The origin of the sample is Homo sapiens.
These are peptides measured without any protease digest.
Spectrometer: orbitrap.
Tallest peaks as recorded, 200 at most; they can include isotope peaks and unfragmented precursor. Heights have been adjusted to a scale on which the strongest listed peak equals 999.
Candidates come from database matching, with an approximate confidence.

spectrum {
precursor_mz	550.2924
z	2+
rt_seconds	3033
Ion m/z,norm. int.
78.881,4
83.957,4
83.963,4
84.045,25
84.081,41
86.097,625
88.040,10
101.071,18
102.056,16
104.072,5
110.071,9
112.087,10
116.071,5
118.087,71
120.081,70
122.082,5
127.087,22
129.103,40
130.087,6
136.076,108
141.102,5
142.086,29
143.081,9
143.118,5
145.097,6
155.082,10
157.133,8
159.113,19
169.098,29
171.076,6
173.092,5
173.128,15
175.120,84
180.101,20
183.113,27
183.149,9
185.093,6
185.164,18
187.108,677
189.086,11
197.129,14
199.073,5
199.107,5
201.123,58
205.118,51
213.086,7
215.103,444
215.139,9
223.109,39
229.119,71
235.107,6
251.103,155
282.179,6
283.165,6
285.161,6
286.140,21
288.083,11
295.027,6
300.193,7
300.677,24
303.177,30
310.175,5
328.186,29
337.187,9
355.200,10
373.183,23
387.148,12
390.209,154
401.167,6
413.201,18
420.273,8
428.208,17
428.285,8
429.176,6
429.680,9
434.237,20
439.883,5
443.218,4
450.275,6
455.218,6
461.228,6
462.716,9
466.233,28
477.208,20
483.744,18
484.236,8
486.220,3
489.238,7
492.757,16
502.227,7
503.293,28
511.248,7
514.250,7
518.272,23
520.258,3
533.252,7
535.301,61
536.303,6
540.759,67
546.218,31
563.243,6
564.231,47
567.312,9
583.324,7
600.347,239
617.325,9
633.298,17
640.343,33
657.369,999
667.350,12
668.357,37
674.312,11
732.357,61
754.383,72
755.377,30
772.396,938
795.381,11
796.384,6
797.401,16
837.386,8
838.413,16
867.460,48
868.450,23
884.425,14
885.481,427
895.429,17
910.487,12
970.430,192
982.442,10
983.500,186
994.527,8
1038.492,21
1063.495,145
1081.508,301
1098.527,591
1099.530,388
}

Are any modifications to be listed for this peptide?
No, none.

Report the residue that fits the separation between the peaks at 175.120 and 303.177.
They sit 128.057 apart, and that matches glutamine (Q) (residue mass 128.059).

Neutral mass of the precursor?
With 1.00728 as the proton mass, (m/z − 1.00728) × 2 = 1098.570 Da.

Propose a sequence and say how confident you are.
DVIDGPISQR
Confidence: 99%

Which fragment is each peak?
y1+ 175.120; y2+ 303.177; y3+ 390.209; y4+ 503.293; y5+ 600.347; y5++ 300.677; y6+ 657.369; y7+ 772.396; y8+ 885.481; b2+ 215.103; b3+ 328.186; b4+ 443.218; b8+ 797.401; y3-NH3+ 373.183; y5-NH3+ 583.324; y6-NH3+ 640.343; y7-H2O+ 754.383; y7-NH3+ 755.377; y8-H2O+ 867.460; y8-NH3+ 868.450; y8-H2O++ 434.237; b3-H2O+ 310.175; a1+ 88.040; a2+ 187.108; a3+ 300.193; int GP-CO 127.087; int GP 155.082; int IS-CO 173.128; int IS-H2O 183.113; int IS 201.123; int ID 229.119; int IDG 286.140; int GPIS 355.200; imm Q-NH3 84.045; imm L/I 86.097; imm Q 101.071; imm R-NH3 112.087

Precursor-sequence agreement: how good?
Error in ppm: +3.0 (calculated m/z 550.2907).

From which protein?
Signal-induced proliferation-associated 1-like protein 1 (SIPA1L1, O43166), residues 260 to 269.

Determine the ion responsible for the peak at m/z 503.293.
Ion y4+ is the peak at m/z 503.293: the last 4 residues (ISQR), charge 1+.